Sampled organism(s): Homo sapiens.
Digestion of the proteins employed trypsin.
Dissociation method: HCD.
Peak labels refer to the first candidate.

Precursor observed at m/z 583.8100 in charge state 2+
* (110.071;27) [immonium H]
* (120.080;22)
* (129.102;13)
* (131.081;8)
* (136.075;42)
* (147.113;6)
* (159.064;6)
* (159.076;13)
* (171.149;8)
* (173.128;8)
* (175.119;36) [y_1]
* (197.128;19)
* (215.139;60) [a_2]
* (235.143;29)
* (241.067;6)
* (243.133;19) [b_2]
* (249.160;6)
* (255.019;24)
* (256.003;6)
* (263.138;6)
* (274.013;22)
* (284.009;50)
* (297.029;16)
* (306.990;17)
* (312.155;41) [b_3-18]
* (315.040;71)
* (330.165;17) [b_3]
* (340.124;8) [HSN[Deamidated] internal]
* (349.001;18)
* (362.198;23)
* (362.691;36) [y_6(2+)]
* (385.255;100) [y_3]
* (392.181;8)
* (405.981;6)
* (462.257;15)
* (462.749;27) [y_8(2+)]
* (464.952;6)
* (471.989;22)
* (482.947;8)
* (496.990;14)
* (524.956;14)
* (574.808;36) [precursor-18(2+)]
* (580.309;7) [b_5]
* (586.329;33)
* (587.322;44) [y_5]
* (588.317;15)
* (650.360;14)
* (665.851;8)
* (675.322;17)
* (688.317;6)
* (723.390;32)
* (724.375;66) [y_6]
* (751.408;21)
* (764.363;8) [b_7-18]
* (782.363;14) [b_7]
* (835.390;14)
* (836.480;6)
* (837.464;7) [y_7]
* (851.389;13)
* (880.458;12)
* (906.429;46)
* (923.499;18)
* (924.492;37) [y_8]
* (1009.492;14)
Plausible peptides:
- EISIHSN[Deamidated]PLR - 0.90
- EISIHSN[Deamidated]PIR - 0.10
I/L variants: identical fragment masses.
Precursor error: -3.2 ppm; Matched intensity: 42%; Backbone bonds with an ion: 6 of 9; Precursor neutral mass: 1165.605 Da; Residues whose order the peaks leave open: E1-I2, S6-N7, P8-L9